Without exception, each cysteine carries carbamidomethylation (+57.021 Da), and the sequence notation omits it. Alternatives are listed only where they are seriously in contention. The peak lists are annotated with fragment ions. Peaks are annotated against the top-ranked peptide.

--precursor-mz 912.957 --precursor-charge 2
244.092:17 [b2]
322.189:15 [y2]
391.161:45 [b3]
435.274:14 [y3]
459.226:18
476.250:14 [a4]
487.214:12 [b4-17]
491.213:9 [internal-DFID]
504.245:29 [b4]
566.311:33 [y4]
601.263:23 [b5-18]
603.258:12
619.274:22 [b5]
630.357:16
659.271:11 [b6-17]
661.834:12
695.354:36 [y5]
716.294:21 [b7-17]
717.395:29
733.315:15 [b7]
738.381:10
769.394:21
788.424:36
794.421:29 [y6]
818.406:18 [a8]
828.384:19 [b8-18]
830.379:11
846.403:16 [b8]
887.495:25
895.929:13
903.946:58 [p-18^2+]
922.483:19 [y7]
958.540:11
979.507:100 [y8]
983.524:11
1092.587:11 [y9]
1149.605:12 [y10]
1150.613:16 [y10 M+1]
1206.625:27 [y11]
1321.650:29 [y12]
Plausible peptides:
#1 QDFIDGGIGQVEMLFR: 99%
Modifications: none; Molecular formula: C81H125N21O25S; Bond coverage: 13 of 15; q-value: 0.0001; Precursor neutral mass: 1823.899 Da; Order not fixed by the main ion series: Q1-D2, F15-R16
Looks chimeric with: IAMPEQVTLLFETGDMAVASPATVSR (3+, m/z 912.13): y6 630.357, b7 769.394, y8 788.424, y9 887.495, b9 983.524

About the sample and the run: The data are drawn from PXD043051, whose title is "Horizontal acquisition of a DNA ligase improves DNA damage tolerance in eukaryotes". Source organism: Adineta vaga. Conditions of this sample: material: whole animal soluble protein extract. The protein sample was treated with trypsin for digestion. The instrument used was timsTOF Pro.